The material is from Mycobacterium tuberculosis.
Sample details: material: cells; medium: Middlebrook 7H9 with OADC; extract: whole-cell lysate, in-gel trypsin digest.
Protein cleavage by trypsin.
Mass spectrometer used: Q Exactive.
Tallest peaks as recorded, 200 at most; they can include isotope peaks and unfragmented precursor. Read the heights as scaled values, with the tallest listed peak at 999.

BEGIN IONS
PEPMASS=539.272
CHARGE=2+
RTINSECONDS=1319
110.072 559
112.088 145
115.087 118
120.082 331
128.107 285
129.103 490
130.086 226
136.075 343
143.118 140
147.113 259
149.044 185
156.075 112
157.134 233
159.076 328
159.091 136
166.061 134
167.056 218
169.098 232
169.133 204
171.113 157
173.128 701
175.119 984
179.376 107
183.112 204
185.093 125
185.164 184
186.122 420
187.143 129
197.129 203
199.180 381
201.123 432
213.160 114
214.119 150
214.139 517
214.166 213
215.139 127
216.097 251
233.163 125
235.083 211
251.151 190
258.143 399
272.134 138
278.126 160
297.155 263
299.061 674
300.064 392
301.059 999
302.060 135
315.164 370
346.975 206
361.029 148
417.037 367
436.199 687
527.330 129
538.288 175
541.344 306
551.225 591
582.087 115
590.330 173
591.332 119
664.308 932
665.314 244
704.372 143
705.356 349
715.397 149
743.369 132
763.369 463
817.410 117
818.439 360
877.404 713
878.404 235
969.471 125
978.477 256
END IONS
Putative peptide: VTNVLDTC[Carbamidomethyl]R 99%
Modifications: carbamidomethylation on C8
Calculated monoisotopic mass: 1076.5284 Da
Bond coverage: 7 of 8
Source protein: Type VII secretion system ESX-1 associated protein EspK (espK, A0ABD4PZP1)
Species: Mycobacterium tuberculosis
Measured neutral mass: 1076.529 Da
Order not fixed by the main ion series: T7-C8
Identified fragments:
- 112.088: immonium R-NH3
- 173.128: a2
- 175.119: y1
- 183.112: b2-H2O
- 201.123: b2
- 297.155: b3-H2O
- 315.164: b3
- 436.199: y3
- 551.225: y4
- 664.308: y5
- 665.314: y5 isotope
- 763.369: y6
- 877.404: y7
- 878.404: y7 isotope
- 978.477: y8